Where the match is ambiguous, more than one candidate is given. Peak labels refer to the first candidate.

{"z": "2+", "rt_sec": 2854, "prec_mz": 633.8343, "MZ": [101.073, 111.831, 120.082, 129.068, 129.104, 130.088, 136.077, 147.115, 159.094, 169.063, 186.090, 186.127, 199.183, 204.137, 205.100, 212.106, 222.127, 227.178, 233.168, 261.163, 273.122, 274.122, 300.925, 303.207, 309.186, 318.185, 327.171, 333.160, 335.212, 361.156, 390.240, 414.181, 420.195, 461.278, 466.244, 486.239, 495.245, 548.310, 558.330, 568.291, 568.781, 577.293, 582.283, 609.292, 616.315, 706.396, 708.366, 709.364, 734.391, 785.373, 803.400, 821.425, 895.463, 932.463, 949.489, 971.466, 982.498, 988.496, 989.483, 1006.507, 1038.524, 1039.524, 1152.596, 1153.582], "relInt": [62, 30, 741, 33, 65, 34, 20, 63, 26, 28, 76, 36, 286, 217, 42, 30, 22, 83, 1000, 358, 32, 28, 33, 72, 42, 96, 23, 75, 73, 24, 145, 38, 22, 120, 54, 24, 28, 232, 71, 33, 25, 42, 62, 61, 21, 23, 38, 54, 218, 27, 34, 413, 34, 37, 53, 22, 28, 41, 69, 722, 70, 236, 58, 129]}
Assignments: [(147.12, "y1 +K"), (204.14, "y2 +G"), (303.21, "y3 +V"), (390.24, "y4 +S"), (461.28, "y5 +A"), (548.31, "y6 +S"), (734.39, "y7 +W"), (821.43, "y8 +S"), (949.49, "y9 +Q"), (1006.51, "y10 +G"), (1153.58, "y11 +F"), (577.29, "y11(2+)"), (261.16, "b2 +LF"), (318.19, "b3 +G"), (129.10, "y1-H2O"), (130.09, "y1-NH3"), (186.13, "y2-H2O"), (932.46, "y9-NH3"), (466.24, "y9-H2O(2+)"), (988.50, "y10-H2O"), (989.48, "y10-NH3"), (495.25, "y10-NH3(2+)"), (568.29, "y11-H2O(2+)"), (568.78, "y11-NH3(2+)"), (233.17, "a2"), (186.09, "int(GQ)"), (205.10, "int(FG)"), (273.12, "int(GQS)"), (274.12, "int(SW)"), (333.16, "int(FGQ)"), (361.16, "int(SWS)"), (420.20, "int(FGQS)"), (101.07, "Imm-Q"), (120.08, "Imm-F"), (159.09, "Imm-W")]
Likeliest peptide: LFGQSWSASVGK
Estimated confidence: almost certain
Not ruled out: none
Modifications: none
Error: +10.7 ppm
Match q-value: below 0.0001
Stretches of unproven order: none

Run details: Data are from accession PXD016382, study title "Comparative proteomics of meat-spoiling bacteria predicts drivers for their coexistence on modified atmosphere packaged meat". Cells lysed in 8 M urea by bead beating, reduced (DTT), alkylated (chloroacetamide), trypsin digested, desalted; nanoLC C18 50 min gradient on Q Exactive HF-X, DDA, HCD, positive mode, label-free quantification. Conditions of this sample: material: bacterial cells; medium: meat simulation medium; time: exponential growth phase. Protease used: trypsin. Acquired on Q Exactive HF-X with HCD.